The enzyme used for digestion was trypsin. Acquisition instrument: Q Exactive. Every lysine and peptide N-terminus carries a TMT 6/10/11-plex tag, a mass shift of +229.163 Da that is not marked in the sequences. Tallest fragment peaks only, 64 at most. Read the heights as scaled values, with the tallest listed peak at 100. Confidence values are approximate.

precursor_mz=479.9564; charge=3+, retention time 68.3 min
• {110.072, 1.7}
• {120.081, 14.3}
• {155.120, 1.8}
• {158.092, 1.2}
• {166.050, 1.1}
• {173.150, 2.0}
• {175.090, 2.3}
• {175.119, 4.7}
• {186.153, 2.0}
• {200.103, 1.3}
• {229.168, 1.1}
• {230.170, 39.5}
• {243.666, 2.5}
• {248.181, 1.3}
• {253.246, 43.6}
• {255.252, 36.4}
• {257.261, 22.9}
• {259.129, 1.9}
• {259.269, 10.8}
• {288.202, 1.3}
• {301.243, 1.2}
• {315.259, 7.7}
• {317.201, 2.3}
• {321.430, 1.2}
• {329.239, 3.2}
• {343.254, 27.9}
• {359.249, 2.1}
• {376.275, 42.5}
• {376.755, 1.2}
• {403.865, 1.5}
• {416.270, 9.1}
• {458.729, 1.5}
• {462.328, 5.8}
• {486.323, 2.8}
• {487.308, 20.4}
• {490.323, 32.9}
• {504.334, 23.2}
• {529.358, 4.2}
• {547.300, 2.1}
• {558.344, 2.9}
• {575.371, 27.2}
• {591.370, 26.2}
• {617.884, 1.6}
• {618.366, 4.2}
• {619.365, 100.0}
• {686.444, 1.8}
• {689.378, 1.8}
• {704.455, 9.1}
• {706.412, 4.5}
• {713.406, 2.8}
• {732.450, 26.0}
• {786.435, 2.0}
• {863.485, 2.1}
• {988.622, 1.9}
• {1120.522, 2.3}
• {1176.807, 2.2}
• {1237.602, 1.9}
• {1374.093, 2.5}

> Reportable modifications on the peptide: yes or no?
No, none to report.

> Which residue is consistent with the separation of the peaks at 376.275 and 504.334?
Spacing 128.059 -> glutamine (Q), residue mass 128.059.

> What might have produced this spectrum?
1) LFEIMAQK	confident

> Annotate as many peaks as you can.
376.275 -> y1 +K, 504.334 -> y2 +Q, 575.371 -> y3 +A, 706.412 -> y4 +M, 343.254 -> b1 +L, 490.323 -> b2 +F, 619.365 -> b3 +E, 732.450 -> b4 +I, 863.485 -> b5 +M, 359.249 -> y1-NH3, 486.323 -> y2-H2O, 487.308 -> y2-NH3, 558.344 -> y3-NH3, 689.378 -> y4-NH3, 315.259 -> a1, 462.328 -> a2, 591.370 -> a3, 704.455 -> a4, 200.103 -> internal-AQ, 120.081 -> imm F, 230.170 -> intact tag